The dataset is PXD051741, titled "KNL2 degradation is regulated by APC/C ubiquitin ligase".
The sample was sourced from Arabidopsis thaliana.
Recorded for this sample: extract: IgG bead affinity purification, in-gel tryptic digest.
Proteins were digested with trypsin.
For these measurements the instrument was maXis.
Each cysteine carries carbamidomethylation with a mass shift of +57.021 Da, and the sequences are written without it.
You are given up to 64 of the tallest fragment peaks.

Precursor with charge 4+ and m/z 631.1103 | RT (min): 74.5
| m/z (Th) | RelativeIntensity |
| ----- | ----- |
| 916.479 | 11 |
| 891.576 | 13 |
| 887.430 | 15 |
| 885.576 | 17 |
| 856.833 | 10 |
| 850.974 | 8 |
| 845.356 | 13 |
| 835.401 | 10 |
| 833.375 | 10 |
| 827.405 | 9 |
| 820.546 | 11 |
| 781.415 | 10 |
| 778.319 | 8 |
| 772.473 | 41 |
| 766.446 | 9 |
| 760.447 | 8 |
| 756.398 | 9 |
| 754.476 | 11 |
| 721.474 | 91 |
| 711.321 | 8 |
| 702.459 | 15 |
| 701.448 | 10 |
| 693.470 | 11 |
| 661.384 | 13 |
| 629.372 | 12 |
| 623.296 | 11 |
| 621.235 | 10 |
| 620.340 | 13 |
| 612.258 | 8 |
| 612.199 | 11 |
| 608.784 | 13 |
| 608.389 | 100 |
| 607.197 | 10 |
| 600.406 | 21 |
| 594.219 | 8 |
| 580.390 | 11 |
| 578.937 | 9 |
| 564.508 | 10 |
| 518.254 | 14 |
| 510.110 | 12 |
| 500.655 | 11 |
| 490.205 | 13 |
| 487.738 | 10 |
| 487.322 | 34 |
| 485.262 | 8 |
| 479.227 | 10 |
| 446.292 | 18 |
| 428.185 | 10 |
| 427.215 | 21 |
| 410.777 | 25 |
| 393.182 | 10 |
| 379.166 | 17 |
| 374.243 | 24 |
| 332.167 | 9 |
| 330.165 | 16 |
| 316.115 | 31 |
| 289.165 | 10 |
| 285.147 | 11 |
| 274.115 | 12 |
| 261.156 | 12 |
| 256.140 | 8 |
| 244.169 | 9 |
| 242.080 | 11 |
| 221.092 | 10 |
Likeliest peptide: QRPLLIVAEDVESDALATLILNK
How sure: 90%
Modifications: none; Chemical formula: C112H193N29O36; Precursor mass error: -1.7 ppm; Intensity explained: 44%; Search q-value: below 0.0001; Neutral mass: 2520.412 Da; Order not shown by the fragments: Q1-L5, E9-A15, L16-A17, N22-K23
Matched peaks: 244.169 (y4++); 261.156 (y2+); 316.115 (int. AED); 374.243 (y3+); 410.777 (b7++); 446.292 (b8++); 487.322 (y4+); 580.390 (a5+); 600.406 (y5+); 608.389 (b5+); 701.448 (y6+); 721.474 (b6+); 754.476 (y7-H2O+); 820.546 (b7+); 885.576 (y8+); 891.576 (b8+)